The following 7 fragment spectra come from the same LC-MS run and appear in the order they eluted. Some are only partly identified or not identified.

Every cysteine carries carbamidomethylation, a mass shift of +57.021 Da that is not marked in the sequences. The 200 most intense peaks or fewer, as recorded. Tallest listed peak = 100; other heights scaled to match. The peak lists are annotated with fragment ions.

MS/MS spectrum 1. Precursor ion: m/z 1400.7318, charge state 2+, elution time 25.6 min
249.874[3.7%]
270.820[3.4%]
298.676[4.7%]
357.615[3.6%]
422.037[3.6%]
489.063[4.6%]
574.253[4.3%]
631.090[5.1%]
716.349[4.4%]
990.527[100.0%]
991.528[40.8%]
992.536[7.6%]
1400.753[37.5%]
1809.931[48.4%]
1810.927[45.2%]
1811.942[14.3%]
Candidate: no reliable match

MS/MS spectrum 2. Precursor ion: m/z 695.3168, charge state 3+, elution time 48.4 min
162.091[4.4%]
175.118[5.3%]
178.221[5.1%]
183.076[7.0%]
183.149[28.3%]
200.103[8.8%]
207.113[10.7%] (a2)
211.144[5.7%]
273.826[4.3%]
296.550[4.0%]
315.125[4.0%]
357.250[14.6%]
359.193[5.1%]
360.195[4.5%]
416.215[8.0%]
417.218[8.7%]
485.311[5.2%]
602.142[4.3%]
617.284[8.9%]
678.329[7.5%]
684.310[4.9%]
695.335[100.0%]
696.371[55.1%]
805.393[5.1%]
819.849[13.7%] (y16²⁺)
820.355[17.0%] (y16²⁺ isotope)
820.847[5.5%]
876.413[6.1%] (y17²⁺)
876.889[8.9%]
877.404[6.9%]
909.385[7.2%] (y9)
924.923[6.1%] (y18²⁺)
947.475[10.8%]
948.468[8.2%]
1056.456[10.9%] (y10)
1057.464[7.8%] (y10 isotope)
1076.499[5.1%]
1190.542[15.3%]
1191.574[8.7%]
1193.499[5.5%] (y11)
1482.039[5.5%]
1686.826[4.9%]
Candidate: FSPISADATHFSSNNSGTDK as its M+1 isotope
Certainty: 90%
Chemical formula: C88H131N25O34
Protein match: Oxygen-regulated protein 1 (RP1, P56715)

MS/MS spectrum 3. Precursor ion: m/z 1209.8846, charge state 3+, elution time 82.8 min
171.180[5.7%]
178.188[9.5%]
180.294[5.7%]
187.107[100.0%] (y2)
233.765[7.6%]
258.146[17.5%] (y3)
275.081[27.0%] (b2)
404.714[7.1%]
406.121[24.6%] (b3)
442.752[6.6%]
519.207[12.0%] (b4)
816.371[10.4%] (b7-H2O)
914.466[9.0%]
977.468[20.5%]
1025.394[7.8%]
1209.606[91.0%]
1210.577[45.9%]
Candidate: NCMLTTICCGKNPLGDDEASATVSKTETSQVAPA as its M+1 isotope
Certainty: 60%
Close rivals: none of these, 40%

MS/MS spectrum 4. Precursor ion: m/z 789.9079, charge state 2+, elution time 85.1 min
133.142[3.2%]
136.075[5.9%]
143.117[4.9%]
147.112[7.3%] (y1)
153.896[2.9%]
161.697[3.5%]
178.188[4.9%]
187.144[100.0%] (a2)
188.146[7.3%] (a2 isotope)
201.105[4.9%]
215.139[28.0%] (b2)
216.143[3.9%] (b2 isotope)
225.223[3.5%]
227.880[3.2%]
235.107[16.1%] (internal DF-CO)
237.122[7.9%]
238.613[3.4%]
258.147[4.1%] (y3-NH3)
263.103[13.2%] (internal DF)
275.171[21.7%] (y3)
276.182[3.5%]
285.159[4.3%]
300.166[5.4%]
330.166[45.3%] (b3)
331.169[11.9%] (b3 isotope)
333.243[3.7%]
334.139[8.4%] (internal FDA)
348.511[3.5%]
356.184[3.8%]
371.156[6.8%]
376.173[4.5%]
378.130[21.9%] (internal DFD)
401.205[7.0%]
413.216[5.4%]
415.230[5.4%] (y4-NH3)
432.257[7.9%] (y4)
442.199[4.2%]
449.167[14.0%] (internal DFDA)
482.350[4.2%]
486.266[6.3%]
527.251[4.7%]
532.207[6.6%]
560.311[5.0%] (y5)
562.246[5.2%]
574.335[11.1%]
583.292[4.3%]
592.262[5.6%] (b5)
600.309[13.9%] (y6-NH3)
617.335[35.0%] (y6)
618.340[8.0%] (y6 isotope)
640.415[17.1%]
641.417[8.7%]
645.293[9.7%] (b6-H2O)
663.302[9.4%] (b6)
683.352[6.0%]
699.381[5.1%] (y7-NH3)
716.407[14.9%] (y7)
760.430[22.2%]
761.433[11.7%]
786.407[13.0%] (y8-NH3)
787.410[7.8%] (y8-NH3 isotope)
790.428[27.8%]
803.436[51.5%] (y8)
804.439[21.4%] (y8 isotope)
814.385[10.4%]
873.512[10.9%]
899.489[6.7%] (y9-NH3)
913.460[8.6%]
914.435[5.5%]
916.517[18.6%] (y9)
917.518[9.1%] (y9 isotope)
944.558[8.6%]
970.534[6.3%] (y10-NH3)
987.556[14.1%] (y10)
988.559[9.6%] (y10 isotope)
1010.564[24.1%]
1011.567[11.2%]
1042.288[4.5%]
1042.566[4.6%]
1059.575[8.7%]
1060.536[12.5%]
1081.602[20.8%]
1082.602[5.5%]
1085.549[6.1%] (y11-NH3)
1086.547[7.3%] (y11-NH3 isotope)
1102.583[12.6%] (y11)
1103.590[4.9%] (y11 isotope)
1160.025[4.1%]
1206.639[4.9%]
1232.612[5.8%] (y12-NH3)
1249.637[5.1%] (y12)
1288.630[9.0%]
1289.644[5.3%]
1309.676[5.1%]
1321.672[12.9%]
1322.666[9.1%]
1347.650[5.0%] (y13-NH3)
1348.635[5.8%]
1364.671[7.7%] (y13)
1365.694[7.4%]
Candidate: TLDFDALSVGQR[+0.9840]GAK
Certainty: 90%
Chemical formula: C68H111N19O24
Protein match: Isoform LCRMP-4 of Dihydropyrimidinase-related protein 3 (DPYSL3, Q14195-2)

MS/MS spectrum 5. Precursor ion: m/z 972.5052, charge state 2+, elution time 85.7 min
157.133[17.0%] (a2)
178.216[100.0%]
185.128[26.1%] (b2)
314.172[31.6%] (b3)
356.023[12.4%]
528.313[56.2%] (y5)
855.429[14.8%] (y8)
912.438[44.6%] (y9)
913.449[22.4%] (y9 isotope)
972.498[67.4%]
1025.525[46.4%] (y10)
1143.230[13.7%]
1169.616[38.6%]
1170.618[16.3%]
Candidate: ALEIYATRLGPDDPNVAK as its M+1 isotope
Certainty: 65%
Close rivals: ALEIYATRLGPDDPN[+0.9840]VAK, 15%; none of these, 20%
The 1 Da shift has two readings: isotope or deamidation.

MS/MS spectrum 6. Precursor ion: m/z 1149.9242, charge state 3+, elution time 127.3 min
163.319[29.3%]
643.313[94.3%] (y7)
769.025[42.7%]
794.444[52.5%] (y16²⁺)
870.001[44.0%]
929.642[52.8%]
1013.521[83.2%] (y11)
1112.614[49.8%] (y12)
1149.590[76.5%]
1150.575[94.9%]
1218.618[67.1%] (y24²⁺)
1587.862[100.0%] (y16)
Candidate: GQVSEGGQLRSIN[+0.9840]GELYAPLQHVSAVLPGGAADR
Certainty: 50%
Close rivals: none of these, 50%

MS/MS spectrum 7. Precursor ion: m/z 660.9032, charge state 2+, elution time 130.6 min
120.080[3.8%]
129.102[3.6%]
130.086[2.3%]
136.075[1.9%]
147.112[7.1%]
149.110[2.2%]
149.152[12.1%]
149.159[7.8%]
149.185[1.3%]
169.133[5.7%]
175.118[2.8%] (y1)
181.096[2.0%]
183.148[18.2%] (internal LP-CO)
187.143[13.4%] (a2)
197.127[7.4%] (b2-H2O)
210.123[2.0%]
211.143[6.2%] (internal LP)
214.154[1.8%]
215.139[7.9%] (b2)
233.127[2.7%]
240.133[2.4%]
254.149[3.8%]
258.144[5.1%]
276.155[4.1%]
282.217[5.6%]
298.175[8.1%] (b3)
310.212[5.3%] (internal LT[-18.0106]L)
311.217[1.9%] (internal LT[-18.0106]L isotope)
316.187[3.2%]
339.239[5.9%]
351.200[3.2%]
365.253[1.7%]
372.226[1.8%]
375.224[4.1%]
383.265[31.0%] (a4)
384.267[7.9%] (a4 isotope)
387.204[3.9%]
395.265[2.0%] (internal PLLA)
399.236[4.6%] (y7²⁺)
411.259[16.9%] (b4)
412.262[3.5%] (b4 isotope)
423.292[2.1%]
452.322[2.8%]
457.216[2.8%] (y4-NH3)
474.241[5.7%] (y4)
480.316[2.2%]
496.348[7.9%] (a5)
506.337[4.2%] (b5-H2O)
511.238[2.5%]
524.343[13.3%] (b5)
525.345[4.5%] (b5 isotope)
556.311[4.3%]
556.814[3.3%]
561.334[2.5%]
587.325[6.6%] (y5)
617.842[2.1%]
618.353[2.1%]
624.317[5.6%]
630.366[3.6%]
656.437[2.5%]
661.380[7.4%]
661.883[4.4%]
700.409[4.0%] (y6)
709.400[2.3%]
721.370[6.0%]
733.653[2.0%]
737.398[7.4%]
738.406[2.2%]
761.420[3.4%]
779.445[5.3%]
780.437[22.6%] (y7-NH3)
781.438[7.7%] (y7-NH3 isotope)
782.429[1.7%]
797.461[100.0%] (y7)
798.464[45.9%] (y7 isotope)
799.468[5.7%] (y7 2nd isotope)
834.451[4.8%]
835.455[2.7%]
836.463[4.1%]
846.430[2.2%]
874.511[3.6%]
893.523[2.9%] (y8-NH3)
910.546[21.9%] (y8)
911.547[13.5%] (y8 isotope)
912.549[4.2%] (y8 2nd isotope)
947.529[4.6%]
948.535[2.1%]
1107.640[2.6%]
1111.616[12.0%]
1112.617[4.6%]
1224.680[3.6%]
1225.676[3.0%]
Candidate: TLT[-18.0106]LLPLLANNR
Certainty: 45%
Close rivals: T[-18.0106]LTLLPLLANNR, 10%; none of these, 45%
Same sequence; the site is what is uncertain.

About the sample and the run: organism=Homo sapiens. Sample conditions: material: retinal pigment epithelium, organelle-enriched fraction; clinical group: early AMD (Minnesota Grading System stage 2). The proteins underwent trypsin digestion. The instrument was Orbitrap Fusion Lumos.